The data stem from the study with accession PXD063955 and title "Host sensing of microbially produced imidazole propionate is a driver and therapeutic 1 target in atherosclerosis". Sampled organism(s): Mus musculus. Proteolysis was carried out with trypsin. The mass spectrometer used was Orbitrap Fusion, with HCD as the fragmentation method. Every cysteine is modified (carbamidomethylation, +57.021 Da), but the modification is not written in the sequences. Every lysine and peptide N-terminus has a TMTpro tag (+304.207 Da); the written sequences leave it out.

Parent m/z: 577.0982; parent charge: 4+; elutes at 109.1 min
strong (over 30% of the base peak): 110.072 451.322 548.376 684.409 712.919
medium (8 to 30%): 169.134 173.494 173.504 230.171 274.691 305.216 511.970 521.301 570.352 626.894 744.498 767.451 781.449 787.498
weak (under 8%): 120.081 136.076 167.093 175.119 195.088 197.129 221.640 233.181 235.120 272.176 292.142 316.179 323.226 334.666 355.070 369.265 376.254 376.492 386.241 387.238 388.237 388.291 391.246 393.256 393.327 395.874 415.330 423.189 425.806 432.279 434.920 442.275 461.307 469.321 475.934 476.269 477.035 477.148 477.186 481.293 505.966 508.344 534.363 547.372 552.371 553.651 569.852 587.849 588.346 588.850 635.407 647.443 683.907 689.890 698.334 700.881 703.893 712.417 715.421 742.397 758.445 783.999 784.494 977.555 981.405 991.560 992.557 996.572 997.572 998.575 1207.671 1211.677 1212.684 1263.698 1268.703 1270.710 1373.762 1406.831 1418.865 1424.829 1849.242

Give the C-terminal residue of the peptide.
K, lysine.

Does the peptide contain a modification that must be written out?
No modification to report.

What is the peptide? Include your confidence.
KISSDLDGHPVPK
Certainty: very high, 99%

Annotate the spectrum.
110.072 -> imm H | 167.093 -> GH-CO internal | 169.134 -> PV-CO internal | 195.088 -> GH internal | 197.129 -> PV internal | 235.120 -> HP internal | 274.691 -> y2²⁺ | 292.142 -> GHP internal | 305.216 -> intact tag | 369.265 -> b1²⁺ | 425.806 -> b2²⁺ | 451.322 -> y1 | 469.321 -> b3²⁺ | 521.301 -> b9³⁺ | 548.376 -> y2 | 553.651 -> b10³⁺ | 570.352 -> b5²⁺ | 626.894 -> b6²⁺ | 647.443 -> y3 | 684.409 -> b7²⁺ | 712.919 -> b8²⁺ | 744.498 -> y4 | 781.449 -> b9²⁺ | 1263.698 -> y9-H2O | 1406.831 -> b8-H2O | 1424.829 -> b8